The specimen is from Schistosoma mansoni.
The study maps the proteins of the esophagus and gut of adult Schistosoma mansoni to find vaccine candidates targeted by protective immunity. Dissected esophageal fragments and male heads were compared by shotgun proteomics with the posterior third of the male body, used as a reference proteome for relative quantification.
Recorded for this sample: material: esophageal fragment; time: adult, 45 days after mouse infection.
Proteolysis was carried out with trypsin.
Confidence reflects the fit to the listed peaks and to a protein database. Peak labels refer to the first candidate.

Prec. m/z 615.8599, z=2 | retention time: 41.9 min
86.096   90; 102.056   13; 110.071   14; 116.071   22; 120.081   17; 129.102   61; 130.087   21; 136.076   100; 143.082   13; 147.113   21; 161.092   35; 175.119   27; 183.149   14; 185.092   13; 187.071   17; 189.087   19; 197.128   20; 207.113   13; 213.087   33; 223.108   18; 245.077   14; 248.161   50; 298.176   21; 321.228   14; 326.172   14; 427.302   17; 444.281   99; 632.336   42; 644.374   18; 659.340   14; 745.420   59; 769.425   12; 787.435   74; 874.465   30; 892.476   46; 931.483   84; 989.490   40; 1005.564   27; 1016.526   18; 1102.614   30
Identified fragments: y1 +K = 147.113 | y2 +T = 248.161 | y4 +PV = 444.281 | y8 = 892.476 | y9 +L = 1005.564 | y10 +P = 1102.614 | b7 = 787.435 | y1-H2O = 129.102 | y1-NH3 = 130.087 | y8-H2O = 874.465 | b3-H2O = 321.228 | b7-H2O = 769.425 | internal-DP-CO = 185.092 | internal-PV = 197.128 | internal-DP = 213.087 | internal-PLS = 298.176 | internal-PLSVFD = 659.340 | imm. L/I = 86.096 | imm. F = 120.081
Assignment: KPLSVFDPVTK
Match confidence: secure
Next best: nothing close
Modifications: none; Chemical formula: C58H95N13O16; Error: +2.7 ppm; Matched intensity: 53%; Bonds covered: 6 of 10; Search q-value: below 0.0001; Observed mass: 1229.705 Da